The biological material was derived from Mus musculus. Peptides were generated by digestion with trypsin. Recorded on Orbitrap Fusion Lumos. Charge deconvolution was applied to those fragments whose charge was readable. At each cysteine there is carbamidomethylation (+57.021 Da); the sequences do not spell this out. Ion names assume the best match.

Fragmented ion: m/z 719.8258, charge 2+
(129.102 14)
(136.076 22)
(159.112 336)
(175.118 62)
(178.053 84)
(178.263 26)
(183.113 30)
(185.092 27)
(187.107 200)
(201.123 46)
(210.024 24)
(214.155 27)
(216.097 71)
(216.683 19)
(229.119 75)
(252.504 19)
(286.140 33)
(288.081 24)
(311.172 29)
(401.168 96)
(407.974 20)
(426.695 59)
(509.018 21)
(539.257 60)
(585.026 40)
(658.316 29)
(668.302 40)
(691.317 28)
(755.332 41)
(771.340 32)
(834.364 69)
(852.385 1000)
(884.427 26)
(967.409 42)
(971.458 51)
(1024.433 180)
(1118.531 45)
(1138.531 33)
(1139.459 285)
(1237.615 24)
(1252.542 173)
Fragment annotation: 175.118 [y1]; 539.257 [y4]; 668.302 [y5]; 755.332 [y6]; 852.385 [y7]; 426.695 [y7²⁺]; 967.409 [y8]; 1024.433 [y9]; 1139.459 [y10]; 1252.542 [y11]; 187.107 [b2]; 159.112 [a2]; 185.092 [PS internal]; 201.123 [LD-CO internal]; 229.119 [LD internal]; 286.140 [LDG internal]; 288.081 [DGD internal]; 401.168 [LDGD internal]; 136.076 [imm. Y]
Possible sequences:
#1 SVLDGDPSENYSR - near certain, 99%
Mods: none
Precursor mass error: -0.1 ppm
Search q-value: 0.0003
Protein match: DNA mismatch repair protein Msh6 (Msh6, P54276)
Residues: 524-536